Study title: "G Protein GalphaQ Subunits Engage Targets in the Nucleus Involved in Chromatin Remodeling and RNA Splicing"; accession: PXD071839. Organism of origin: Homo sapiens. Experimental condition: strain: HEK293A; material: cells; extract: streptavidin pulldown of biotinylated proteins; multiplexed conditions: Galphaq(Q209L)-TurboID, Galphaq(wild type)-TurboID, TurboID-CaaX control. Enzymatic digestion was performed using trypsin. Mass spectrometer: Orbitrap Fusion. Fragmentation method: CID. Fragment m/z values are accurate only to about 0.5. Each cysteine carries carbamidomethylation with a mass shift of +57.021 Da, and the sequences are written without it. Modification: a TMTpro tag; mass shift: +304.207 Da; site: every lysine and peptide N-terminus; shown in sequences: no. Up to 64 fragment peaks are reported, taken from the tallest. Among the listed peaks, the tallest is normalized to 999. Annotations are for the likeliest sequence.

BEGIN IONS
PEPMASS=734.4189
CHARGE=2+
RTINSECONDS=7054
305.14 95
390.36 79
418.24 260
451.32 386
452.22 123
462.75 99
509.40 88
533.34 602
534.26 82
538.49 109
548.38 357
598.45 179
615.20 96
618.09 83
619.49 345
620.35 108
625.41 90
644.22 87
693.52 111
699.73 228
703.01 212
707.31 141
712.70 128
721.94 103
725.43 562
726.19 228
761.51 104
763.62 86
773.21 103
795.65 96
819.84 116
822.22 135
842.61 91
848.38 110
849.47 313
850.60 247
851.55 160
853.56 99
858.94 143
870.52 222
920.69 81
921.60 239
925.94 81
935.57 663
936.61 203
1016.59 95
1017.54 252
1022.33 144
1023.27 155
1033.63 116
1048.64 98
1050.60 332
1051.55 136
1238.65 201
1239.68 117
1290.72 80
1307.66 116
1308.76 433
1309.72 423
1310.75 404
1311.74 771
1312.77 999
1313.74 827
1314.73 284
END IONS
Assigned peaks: 451.32 is y1+ +K, 598.45 is y2+ +F, 761.51 is y3+ +Y, 848.38 is y4+ +S, 935.57 is y5+ +S, 1050.60 is y6+ +D, 418.24 is b1+ +L, 533.34 is b2+ +D, 620.35 is b3+ +S, 707.31 is b4+ +S, 870.52 is b5+ +Y, 1017.54 is b6+ +F, 390.36 is a1+, 725.43 is precursor-H2O++, 452.22 is y1+ isotope, 534.26 is b2+ isotope, 936.61 is y5+ isotope, 1051.55 is y6+ isotope
Call: LDSSYFK
Estimated confidence: confident
Modified residues: only the fixed ones
Elemental formula: C56[13C]14H108N10[15N]4O19
Calculated mass: 1466.8266 Da
Error: -2.3 ppm
Intensity explained: 32%
Cleavages seen: 6 of 6
Observed mass: 1466.823 Da